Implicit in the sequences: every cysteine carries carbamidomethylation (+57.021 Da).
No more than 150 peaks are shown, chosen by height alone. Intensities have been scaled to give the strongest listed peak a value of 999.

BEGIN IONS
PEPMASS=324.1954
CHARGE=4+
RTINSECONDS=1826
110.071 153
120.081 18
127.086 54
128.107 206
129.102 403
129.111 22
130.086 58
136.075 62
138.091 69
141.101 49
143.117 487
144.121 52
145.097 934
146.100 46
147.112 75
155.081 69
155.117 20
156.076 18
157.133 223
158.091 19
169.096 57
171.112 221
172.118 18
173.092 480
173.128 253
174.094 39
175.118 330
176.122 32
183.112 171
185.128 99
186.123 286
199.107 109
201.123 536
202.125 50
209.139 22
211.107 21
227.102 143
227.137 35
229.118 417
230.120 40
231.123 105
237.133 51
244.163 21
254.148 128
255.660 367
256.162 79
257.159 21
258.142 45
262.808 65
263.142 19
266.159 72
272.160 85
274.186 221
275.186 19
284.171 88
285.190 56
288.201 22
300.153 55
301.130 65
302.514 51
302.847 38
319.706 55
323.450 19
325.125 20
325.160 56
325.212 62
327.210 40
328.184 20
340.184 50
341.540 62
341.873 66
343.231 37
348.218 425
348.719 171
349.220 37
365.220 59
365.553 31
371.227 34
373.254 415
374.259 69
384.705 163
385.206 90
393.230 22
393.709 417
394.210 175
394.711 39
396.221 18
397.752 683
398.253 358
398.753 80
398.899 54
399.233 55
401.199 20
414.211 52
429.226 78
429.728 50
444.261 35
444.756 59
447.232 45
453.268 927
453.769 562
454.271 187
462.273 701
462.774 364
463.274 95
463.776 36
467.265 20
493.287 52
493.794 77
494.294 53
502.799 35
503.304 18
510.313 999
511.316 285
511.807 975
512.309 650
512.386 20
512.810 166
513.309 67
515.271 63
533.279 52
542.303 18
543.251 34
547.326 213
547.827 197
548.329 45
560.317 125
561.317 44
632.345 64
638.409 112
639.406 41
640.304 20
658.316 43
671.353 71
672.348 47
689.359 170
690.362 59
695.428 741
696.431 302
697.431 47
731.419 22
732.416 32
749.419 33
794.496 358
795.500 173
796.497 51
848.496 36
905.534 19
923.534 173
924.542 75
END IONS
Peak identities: 510.31 y4 | 511.81 y9++ | 145.10 int(TA-CO) | 453.27 y8-H2O++ | 695.43 y6 | 462.27 y8++ | 397.75 y7++ | 512.31 y9++ 13C | 453.77 y8-H2O++ 13C | 201.12 b2 | 143.12 int(AV-CO) | 173.09 int(TA) | 348.22 y6++ | 229.12 int(VE) | 373.25 y3 | 255.66 y4++ | 462.77 y8++ 13C | 398.25 y7++ 13C | 794.50 y7 | 175.12 y1 | 696.43 y6 13C | 186.12 int(GK) | 511.32 y4 13C | 173.13 a2 | 171.11 int(AV) | 274.19 y2 | 547.33 y10++ | 547.83 y10++ 13C | 454.27 y8-H2O++ 13C2 | 795.50 y7 13C | 923.53 y8 | 183.11 b2-H2O | 348.72 y6++ 13C | 512.81 y9++ 13C2 | 110.07 H immonium | 254.15 b3-H2O | 638.41 y5 | 463.27 y8++ 13C2 | 385.21 int(VEVG) | 272.16 b3 | 398.75 y7++ 13C2 | 256.16 y4++ 13C | 924.54 y8 13C | 266.16 int(KH) | 155.08 int(TA-H2O) | 374.26 y3 13C | 513.31 y9++ 13C3 | 341.87 y9+++ 13C | 341.54 y9+++ | 365.22 y10+++ | 285.19 int(VGK) | 300.15 int(AVE) | 399.23 y11+++ 13C | 319.71 y5++ | 398.90 y11+++ | 493.29 y4-NH3 | 144.12 int(AV-CO) 13C | 237.13 int(HV) | 796.50 y7 13C2 | 202.13 b2 13C | 697.43 y6 13C2 | 146.10 int(TA-CO) 13C | 548.33 y10++ 13C2 | 230.12 int(VE) 13C | 174.09 int(TA) 13C | 349.22 y6++ 13C2 | 343.23 a4 | 463.78 y8++ 13C3 | 502.80 y9-H2O++ | 371.23 b4 | 176.12 y1 13C | 365.55 y10+++ 13C | 209.14 int(HV-CO) | 257.16 y2-NH3 | 211.11 int(VE-H2O) | 244.16 a3 | 401.20 int(TAVE) | 328.18 int(VEV) | 905.53 y8-H2O | 158.09 y1-NH3 | 503.30 y9-H2O++ 13C | 172.12 int(AV) 13C
Putative peptide: VTAVEVGKHVVR
Confidence in the match: 99%
Other contenders: n/a
PTMs: none
Chemical formula: C57H100N18O16
Precursor mass error: -3.1 ppm
Backbone bonds with an ion: 11 of 11
From protein: ATPase MORC2 (MORC2, Q9Y6X9)
Protein's organism: Homo sapiens
Order not fixed by the main ion series: none

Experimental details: Taxon: Homo sapiens. The enzyme used for digestion was trypsin. Precursor fragmentation: HCD.